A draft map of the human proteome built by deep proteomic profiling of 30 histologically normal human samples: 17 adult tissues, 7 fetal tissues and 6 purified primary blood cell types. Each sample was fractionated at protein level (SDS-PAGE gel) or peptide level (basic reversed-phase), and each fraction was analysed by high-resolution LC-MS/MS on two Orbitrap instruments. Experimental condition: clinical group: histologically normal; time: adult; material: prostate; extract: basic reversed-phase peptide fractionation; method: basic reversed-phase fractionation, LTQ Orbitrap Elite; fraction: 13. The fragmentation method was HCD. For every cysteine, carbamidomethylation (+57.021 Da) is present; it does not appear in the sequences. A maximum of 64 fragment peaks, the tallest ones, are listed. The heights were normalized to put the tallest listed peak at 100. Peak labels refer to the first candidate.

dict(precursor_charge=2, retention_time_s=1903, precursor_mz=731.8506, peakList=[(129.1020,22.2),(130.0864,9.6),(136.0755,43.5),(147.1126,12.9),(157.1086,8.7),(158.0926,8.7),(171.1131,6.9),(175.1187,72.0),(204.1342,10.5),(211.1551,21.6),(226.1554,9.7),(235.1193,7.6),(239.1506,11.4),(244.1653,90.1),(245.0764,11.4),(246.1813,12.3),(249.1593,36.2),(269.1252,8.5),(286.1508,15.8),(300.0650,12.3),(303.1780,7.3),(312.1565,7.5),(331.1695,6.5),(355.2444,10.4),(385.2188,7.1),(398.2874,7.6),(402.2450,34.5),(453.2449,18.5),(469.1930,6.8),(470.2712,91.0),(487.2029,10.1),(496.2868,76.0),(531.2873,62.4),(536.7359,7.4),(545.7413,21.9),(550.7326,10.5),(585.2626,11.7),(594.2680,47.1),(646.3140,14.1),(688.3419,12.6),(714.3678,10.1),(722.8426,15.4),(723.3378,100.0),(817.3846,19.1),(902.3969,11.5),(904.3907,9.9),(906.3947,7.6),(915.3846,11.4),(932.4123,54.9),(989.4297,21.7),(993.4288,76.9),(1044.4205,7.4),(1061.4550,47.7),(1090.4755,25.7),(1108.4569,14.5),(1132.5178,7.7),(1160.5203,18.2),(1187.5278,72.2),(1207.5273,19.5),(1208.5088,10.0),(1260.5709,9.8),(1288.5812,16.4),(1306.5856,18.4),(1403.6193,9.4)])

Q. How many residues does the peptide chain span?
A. Length: 12 residues.

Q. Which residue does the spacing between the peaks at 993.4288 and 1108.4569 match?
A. Gap: 115.0281 | Match: aspartate (D) | Residue mass: 115.0269

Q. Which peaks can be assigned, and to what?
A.
- y1 +R, 175.1187
- y2 +Q, 303.1780
- y3 +V, 402.2450
- y4 +E, 531.2873
- y5 +D, 646.3140
- y7 +ME, 906.3947
- y8 +S, 993.4288
- y9 +D, 1108.4569
- y10 +V, 1207.5273
- y11 +V, 1306.5856
- b3 +RVV, 355.2444
- b4 +D, 470.2712
- b6 +SM, 688.3419
- b7 +E, 817.3846
- b8 +D, 932.4123
- b9 +E, 1061.4550
- b10 +V, 1160.5203
- b11 +Q, 1288.5812
- y1-H2O, 157.1086
- y1-NH3, 158.0926
- y2-NH3, 286.1508
- y3-NH3, 385.2188
- b2-NH3, 239.1506
- b4-NH3, 453.2449
- b8-NH3, 915.3846
- b9-NH3, 1044.4205
- parent-H2O²⁺, 722.8426
- parent-NH3²⁺, 723.3378
- internal ED, 245.0764

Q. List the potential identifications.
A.
* RVVDSMEDEVQR [0.99]

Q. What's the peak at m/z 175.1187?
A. m/z 175.1187 is labelled y1, which refers to the last residue (R), charge 1+.